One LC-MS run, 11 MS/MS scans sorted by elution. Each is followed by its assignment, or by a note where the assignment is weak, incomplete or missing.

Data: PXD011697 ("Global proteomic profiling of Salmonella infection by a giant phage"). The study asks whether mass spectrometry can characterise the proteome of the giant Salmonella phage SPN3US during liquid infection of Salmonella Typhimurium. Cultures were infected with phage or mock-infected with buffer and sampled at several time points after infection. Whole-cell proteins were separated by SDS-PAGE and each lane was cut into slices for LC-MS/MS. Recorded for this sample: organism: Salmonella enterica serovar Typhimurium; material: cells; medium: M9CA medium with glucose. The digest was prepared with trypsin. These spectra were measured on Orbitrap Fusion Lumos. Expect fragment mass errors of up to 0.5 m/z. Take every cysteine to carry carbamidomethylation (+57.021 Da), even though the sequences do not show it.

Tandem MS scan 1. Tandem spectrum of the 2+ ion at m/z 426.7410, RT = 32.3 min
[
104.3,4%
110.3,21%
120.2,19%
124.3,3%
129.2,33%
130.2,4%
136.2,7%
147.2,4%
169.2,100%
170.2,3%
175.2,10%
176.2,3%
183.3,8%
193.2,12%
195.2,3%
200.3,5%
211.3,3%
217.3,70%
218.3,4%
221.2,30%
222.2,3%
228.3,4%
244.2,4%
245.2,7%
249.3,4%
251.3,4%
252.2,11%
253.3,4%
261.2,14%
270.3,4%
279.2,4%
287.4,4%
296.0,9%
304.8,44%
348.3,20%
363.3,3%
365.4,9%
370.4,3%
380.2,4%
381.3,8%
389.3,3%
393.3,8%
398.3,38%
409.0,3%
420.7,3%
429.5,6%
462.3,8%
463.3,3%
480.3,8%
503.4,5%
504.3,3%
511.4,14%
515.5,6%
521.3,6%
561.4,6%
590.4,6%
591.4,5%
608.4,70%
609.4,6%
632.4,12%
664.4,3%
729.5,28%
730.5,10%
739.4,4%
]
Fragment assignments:
147.2,y1 +K
261.2,y2 +N
398.3,y3 +H
511.4,y4 +L
608.4,y5 +P
304.8,y5++
739.4,y6 +M
245.2,b2 +LM
129.2,y1-H2O
244.2,y2-NH3
380.2,y3-H2O
381.3,y3-NH3
217.3,a2
110.3,immonium H
609.4,y5 13C
First choice: LMPLHNK [high]
Mods: none
Theoretical neutral mass: 851.4687 Da
Intensity explained: 44%
Backbone bonds with an ion: 6 of 6
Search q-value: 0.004
Order taken from the database: none

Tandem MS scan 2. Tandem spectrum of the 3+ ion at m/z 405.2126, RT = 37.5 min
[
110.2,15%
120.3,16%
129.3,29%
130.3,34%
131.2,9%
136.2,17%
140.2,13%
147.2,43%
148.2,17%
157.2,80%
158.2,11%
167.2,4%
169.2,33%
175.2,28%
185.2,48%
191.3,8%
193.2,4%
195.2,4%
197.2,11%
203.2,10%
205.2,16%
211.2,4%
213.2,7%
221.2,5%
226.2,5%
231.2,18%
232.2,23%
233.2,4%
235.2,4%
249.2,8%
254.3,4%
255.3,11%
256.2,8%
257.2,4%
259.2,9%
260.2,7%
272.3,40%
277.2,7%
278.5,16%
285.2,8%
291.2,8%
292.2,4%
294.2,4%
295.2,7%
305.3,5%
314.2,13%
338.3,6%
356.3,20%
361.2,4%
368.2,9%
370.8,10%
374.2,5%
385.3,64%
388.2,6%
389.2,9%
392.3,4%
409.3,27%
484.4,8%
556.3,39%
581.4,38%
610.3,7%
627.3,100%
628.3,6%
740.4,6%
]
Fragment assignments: none made
First choice: none found

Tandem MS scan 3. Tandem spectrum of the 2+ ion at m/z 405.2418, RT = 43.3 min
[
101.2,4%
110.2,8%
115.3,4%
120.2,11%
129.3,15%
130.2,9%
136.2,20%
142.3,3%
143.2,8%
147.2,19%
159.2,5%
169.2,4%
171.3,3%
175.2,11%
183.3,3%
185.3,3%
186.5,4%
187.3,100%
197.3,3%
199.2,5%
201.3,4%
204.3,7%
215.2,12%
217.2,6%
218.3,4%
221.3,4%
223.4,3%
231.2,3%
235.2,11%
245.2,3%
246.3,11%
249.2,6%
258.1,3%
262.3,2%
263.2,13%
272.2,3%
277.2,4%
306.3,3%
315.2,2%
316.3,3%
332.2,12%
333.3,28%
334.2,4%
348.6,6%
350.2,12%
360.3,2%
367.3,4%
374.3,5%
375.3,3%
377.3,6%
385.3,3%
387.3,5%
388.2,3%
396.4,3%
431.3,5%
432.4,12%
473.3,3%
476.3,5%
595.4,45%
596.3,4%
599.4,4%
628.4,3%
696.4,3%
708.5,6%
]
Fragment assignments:
147.2,y1 +K
246.3,y2 +V
333.3,y3 +S
432.4,y4 +V
595.4,y5 +Y
708.5,y6 +L
215.2,b2 +TL
129.3,y1-H2O
315.2,y3-H2O
316.3,y3-NH3
197.3,b2-H2O
360.3,b3-H2O
187.3,a2
350.2,a3
136.2,immonium Y
596.3,y5 13C
First choice: TLYVSVK [very high]
Mods: none
Theoretical neutral mass: 808.4695 Da
Intensity explained: 55%
Backbone bonds with an ion: 6 of 6
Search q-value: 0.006
Order taken from the database: none

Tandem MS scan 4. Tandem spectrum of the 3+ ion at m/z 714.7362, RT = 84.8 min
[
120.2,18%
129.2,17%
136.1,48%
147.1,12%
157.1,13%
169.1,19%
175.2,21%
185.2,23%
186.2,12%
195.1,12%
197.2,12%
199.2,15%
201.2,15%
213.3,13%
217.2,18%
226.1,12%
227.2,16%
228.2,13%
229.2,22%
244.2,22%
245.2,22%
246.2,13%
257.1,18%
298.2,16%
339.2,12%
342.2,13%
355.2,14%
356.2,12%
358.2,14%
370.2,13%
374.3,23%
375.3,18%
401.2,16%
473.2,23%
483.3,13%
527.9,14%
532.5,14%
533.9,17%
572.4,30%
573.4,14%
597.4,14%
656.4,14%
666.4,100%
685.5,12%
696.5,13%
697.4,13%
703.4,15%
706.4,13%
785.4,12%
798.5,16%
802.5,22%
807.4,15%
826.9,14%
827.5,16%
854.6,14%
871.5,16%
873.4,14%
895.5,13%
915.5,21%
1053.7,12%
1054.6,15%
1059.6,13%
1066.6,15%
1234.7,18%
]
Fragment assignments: none made
First choice: none found

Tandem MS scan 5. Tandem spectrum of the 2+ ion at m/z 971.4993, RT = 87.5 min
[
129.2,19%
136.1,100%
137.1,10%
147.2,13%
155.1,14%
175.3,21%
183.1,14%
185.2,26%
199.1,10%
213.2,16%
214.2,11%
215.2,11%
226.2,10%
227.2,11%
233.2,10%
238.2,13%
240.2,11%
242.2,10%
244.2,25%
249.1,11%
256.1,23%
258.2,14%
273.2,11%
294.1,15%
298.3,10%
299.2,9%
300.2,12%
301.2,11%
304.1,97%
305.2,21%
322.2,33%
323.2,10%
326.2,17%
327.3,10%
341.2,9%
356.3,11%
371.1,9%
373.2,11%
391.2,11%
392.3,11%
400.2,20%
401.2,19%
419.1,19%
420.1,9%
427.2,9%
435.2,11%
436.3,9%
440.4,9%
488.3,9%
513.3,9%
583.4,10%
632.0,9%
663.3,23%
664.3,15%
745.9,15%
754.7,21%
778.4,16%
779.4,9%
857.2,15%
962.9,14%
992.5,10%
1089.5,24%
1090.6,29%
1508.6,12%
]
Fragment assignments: none made
First choice: unknown

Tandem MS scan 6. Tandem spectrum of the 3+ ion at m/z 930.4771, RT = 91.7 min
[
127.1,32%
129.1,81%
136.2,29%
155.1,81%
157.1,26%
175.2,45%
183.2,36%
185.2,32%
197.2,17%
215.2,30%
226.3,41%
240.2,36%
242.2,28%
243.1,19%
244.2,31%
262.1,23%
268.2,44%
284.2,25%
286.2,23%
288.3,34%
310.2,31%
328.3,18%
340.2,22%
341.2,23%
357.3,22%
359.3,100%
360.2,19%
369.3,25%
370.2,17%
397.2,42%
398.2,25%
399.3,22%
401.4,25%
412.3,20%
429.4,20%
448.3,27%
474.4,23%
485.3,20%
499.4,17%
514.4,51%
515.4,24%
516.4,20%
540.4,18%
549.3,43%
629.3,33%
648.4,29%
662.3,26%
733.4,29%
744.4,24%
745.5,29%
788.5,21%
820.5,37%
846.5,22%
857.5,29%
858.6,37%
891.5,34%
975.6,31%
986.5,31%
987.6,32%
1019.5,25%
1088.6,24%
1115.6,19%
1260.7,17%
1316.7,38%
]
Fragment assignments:
175.2,y1 +R
288.3,y2 +I
359.3,y3 +A
369.3,b3 +RVL
185.2,b3++
629.3,b5 +FI
858.6,b17++
986.5,b19++ +QQ
157.1,y1-H2O
846.5,y17-H2O++
499.4,b4-NH3
129.1,a1
341.2,a3 or y3-H2O
360.2,y3 13C
First choice: RVLFILSHGGMSAM(+15.99)AAGQQTAADTAIR [low] or RVLFILSHGGM(+15.99)SAMAAGQQTAADTAIR [very low]

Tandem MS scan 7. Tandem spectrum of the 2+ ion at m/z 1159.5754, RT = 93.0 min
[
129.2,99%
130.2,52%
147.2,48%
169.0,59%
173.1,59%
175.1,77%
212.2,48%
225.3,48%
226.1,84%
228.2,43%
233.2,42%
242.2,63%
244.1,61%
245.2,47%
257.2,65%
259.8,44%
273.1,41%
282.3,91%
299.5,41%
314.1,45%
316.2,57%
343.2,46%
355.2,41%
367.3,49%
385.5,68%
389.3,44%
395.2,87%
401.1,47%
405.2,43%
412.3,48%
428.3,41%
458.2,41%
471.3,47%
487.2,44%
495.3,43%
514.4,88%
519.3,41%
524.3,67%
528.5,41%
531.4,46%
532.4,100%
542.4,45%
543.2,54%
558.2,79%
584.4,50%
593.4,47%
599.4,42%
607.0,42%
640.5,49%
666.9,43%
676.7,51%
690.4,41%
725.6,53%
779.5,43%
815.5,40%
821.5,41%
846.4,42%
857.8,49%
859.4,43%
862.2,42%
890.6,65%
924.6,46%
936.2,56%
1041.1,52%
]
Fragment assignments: none made
First choice: no reliable match

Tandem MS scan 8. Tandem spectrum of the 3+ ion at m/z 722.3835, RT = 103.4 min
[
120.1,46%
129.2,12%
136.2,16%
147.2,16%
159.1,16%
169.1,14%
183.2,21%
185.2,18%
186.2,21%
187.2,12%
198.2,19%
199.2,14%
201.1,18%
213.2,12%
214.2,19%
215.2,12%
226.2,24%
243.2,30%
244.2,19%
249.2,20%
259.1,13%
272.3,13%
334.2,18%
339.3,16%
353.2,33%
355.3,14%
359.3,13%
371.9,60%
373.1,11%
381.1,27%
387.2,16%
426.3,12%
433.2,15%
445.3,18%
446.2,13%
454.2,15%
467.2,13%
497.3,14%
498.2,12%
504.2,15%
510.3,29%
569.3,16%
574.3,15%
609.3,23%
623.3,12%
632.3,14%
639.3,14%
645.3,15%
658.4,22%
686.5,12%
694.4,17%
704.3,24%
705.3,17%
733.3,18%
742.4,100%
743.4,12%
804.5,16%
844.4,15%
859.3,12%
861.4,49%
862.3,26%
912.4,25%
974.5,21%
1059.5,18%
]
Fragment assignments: none made
First choice: no confident match

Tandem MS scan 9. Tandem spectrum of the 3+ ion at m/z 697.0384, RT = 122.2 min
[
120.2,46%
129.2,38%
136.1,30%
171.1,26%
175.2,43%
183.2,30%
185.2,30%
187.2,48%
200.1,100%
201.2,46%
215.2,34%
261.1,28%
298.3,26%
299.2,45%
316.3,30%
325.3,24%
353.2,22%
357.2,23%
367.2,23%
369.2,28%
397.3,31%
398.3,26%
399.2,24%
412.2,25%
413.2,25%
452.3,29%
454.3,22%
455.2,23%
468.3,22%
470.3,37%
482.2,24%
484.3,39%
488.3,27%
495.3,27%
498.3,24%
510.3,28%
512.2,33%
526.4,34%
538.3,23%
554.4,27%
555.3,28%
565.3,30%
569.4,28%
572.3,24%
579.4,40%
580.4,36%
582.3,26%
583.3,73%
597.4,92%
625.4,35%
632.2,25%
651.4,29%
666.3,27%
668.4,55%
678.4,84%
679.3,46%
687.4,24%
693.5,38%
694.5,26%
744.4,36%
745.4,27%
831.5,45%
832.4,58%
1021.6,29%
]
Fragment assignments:
175.2,y1 +R
579.4,y5
693.5,y7 +GG
512.2,b5
625.4,b6 +L
495.3,b5-NH3
120.2,immonium F
136.1,immonium Y
First choice: LRAGNLVFSQRGPGGGYSPR [low]

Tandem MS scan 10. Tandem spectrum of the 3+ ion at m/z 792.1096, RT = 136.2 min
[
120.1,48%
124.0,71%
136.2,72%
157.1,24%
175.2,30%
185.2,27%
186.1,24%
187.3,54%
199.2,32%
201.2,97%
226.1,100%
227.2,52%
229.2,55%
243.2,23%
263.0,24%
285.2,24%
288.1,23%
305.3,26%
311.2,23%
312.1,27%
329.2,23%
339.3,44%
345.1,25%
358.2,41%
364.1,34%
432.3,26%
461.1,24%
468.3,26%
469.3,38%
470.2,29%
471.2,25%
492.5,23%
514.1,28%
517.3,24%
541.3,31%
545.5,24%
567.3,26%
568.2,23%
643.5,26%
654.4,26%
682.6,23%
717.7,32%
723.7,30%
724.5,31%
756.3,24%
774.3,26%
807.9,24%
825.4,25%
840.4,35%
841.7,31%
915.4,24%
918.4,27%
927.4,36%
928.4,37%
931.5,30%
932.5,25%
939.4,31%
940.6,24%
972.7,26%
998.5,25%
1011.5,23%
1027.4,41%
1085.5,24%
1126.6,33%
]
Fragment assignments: none made
First choice: unidentified

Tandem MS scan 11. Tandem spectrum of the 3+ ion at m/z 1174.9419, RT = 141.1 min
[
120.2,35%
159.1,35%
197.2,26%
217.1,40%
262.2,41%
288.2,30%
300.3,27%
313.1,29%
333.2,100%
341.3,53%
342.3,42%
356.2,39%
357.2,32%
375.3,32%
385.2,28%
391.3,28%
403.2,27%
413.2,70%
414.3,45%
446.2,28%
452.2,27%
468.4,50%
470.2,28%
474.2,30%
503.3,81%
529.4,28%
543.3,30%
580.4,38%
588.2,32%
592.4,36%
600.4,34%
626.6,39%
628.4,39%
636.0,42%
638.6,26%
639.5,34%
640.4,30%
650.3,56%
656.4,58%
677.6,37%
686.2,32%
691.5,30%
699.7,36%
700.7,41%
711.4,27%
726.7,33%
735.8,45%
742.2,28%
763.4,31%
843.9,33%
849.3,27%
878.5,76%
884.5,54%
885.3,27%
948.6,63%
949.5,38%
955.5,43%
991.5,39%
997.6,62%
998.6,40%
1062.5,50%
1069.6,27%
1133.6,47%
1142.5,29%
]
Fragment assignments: none made
First choice: not identified